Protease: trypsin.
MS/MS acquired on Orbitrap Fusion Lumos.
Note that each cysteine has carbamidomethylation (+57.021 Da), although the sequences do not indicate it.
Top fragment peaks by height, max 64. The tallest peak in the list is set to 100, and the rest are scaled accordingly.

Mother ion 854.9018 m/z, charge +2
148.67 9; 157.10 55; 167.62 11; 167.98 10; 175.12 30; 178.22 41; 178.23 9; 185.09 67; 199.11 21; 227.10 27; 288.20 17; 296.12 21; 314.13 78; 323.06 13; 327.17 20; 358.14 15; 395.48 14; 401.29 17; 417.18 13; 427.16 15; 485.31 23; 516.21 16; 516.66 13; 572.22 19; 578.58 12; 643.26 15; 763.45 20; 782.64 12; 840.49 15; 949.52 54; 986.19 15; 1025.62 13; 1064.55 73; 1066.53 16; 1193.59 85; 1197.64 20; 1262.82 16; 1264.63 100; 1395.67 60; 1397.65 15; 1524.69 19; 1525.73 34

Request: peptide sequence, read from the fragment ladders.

At charge 2+, a precursor m/z of 854.9018 gives a neutral mass of 1707.789 Da.

Beginning at water plus a proton (19.018), read the y ions from the C-terminus:
y1 175.12: +156.10 = R
y2 288.20: +113.08 = L/I
y3 401.29: +113.09 = L/I
y(n) 763.45: +362.16 = residues left unassigned
y(n) 949.52: +186.07 = W
y(n) 1064.55: +115.03 = D
y(n) 1193.59: +129.04 = E
y(n) 1264.63: +71.04 = A
y(n) 1395.67: +131.04 = M
Gap from the last y ion to MH+: 313.13 = residues left unassigned

We read the b series from the N-terminus, starting from a proton (1.007):
b2 185.09: +184.08 = a gap (could be P + S, in either order)
b3 314.13: +129.04 = E
b5 516.21: +202.08 = a gap (could be A + M, or T + T, in either order)

Reading, N- to C-terminus: (184.08 Da)EMAEDW(362.16 Da)LLR (unresolved stretches are given as masses). Leu and Ile weigh the same, so both are written L.

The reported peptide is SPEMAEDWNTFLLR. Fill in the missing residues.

184.08 = SP (calculated 184.085)
362.16 = NTF (calculated 362.159)
Whole peptide: calculated 1707.793 Da, measured 1707.789.

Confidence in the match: 0.99
Labelled peaks:
* 175.12 = y1 +R
* 288.20 = y2 +L
* 401.29 = y3 +L
* 763.45 = y6 +NTF
* 949.52 = y7 +W
* 1064.55 = y8 +D
* 1193.59 = y9 +E
* 1264.63 = y10 +A
* 1395.67 = y11 +M
* 1524.69 = y12 +E
* 185.09 = b2 +SP
* 314.13 = b3 +E
* 516.21 = b5 +MA
* 296.12 = b3-H2O
* 427.16 = b4-H2O
* 157.10 = a2
* 199.11 = int(PE-CO)
* 227.10 = int(PE)
* 358.14 = int(PEM)